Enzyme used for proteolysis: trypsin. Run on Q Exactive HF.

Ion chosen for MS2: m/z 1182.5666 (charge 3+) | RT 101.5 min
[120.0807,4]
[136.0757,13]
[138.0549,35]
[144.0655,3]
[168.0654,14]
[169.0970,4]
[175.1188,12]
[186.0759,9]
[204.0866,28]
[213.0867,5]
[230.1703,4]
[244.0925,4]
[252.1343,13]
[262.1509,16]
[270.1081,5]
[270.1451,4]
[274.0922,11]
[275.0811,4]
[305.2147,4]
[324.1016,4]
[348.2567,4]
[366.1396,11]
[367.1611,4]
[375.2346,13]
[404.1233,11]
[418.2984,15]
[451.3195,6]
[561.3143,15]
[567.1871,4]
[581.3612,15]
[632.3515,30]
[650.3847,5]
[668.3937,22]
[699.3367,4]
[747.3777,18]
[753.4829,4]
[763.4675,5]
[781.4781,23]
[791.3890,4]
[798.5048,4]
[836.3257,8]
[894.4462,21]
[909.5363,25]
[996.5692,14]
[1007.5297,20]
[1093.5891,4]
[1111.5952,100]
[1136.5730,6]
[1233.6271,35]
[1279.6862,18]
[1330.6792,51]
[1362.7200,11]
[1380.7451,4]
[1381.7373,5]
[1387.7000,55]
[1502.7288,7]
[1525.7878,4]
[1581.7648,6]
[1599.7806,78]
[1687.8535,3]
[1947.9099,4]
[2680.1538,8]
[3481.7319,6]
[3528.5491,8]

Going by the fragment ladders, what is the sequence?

The precursor sits at m/z 1182.5666 with charge 3+, so the neutral mass is 3544.678 Da.

Series: y; read from: C-terminus; start: water plus a proton (19.018):
y1 175.1188: +156.1010 = R
y2 262.1509: +87.0321 = S
y3 375.2346: +113.0837 = L/I
y4 561.3143: +186.0797 = W
y5 632.3515: +71.0372 = A
y6 747.3777: +115.0262 = D
y7 894.4462: +147.0685 = F
y8 1007.5297: +113.0835 = L/I
y9 1136.5730: +129.0433 = E
y10 1233.6271: +97.0541 = P
y11 1330.6792: +97.0521 = P
y12 1387.7000: +57.0208 = G
y13 1502.7288: +115.0288 = D
y14 1599.7806: +97.0518 = P
Subtracting the last y ion from MH+: 1945.90 = an unresolved gap

The b ions, taken from the N-terminus, build up from a proton (1.007):
b1 418.2984: +417.2911 = L/I with the terminal +304.21
b2 581.3612: +163.0628 = Y
b3 668.3937: +87.0325 = S
b4 781.4781: +113.0844 = L/I
b5 909.5363: +128.0582 = Q
b6 996.5692: +87.0329 = S
b7 1111.5952: +115.0260 = D
b9 1279.6862: +168.0910 = perhaps A + P (order unknown)
b10 1380.7451: +101.0589 = T

b 1380.7451 plus y 1599.7806 differs from the neutral mass plus two protons by 566.17 = an unresolved gap

From these steps alone: (+304.21)-LYSLQSD(168.0910 Da)T(566.17 Da)PDGPPELFDAWLSR. L stands for leucine or isoleucine, which have the same mass.

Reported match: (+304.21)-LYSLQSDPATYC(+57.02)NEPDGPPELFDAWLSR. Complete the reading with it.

168.0910 = PA (calculated 168.090)
566.17 = YC(+57.02)NE (calculated 566.179)
Whole peptide: calculated 3544.678 Da, measured 3544.678.

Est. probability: 99%
Interpreted peaks:
mz,ion
120.0807,Imm-F
136.0757,Imm-Y
169.0970,int PA
175.1188,y(1)
213.0867,int DP
244.0925,int NE
252.1343,int GPP
262.1509,y(2)
270.1081,int PDG
270.1451,int PAT
275.0811,int C(+57.02)N
305.2147,tag ion
324.1016,int YC(+57.02)
367.1611,int PDGP
375.2346,y(3)
404.1233,int C(+57.02)NE
418.2984,b(1)
561.3143,y(4)
567.1871,int YC(+57.02)NE
581.3612,b(2)
632.3515,y(5)
650.3847,b(3)-H2O
668.3937,b(3)
699.3367,int PPELFD
747.3777,y(6)
753.4829,a(4)
763.4675,b(4)-H2O
781.4781,b(4)
791.3890,y(14)-H2O++
894.4462,y(7)
909.5363,b(5)
996.5692,b(6)
1007.5297,y(8)
1093.5891,b(7)-H2O
1111.5952,b(7)
1136.5730,y(9)
1233.6271,y(10)
1279.6862,b(9)
1330.6792,y(11)
1362.7200,b(10)-H2O
1380.7451,b(10)
1381.7373,b(10) 13C
1387.7000,y(12)
1502.7288,y(13)
1525.7878,b(11)-H2O
1581.7648,y(14)-H2O
1599.7806,y(14)